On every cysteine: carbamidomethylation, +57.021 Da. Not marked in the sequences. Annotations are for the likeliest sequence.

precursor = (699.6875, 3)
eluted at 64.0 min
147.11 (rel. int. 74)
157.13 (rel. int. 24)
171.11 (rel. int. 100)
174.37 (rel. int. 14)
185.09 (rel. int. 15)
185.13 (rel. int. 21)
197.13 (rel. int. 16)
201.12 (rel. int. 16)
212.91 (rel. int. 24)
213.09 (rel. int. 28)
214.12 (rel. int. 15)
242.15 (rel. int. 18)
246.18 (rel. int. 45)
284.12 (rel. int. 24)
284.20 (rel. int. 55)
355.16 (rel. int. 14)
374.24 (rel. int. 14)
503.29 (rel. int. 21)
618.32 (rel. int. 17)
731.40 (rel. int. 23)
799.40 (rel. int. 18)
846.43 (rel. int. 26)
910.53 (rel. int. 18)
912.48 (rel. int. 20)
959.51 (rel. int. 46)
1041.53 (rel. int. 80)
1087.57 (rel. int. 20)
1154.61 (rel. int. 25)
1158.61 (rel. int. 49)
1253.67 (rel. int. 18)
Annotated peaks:
- 147.11: y1
- 374.24: y3
- 503.29: y4
- 618.32: y5
- 731.40: y6
- 846.43: y7
- 959.51: y8
- 1087.57: y9
- 1158.61: y10
- 171.11: b2
- 284.20: b3
- 157.13: int LA-CO
- 185.09: int DP-CO
- 185.13: int LA
- 213.09: int DP
- 214.12: int AAA
- 242.15: int QL
- 284.12: int PDA
- 355.16: int PDAA
Candidate peptides:
  LGLADDPDAAAQLDLDEARK, more likely than not, 70%
  LGLADDPDAAAQIDLDEARK, less likely, 30%

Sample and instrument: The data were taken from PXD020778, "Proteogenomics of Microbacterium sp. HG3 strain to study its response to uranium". Species sampled: Microbacterium sp. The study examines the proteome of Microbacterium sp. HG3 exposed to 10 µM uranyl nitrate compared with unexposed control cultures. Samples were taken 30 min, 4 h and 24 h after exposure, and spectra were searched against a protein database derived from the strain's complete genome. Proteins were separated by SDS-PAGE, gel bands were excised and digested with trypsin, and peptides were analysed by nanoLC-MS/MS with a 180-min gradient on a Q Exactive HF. Conditions of this sample: strain: HG3. Proteins were proteolysed with trypsin. The instrument in this experiment was Q Exactive HF.